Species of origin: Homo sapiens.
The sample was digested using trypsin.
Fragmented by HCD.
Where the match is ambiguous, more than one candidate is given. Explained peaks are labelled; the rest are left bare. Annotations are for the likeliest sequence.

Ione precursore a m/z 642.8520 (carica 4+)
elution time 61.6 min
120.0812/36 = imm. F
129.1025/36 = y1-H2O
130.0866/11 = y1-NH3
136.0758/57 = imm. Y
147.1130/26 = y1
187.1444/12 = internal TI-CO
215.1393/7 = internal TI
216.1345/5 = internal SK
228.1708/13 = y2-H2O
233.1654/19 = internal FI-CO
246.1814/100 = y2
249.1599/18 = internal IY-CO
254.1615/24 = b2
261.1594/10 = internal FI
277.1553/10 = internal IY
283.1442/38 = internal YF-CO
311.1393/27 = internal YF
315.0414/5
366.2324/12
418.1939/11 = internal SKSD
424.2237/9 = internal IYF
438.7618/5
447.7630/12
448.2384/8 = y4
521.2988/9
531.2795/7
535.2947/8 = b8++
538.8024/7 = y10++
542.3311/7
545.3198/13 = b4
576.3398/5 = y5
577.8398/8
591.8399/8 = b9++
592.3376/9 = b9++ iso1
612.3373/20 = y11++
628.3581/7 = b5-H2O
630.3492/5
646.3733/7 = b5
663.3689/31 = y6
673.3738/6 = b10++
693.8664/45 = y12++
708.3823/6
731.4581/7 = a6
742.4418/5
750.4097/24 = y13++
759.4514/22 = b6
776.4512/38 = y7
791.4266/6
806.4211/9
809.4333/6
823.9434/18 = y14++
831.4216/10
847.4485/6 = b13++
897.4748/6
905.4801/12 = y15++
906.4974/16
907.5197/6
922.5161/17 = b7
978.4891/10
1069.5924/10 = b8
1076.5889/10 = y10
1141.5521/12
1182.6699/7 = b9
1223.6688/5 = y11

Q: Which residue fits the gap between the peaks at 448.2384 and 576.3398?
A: With a residue mass of 128.0950, lysine (K) matches the gap of 128.1014.

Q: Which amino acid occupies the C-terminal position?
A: K = lysine.

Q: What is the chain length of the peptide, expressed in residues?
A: Residues: 21.

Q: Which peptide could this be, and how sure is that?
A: RPKYTIYFIYFSNVISKSDVK, probability 99%

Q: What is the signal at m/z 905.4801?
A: At m/z 905.4801 the ion is y15++, which denotes the last 15 residues (YFIYFSNVISKSDVK), charge 2+.

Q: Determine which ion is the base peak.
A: The peak at m/z 246.1814 belongs to y2, i.e. the last 2 residues (VK), charge 1+.

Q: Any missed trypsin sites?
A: 2 missed: after K3 and K17.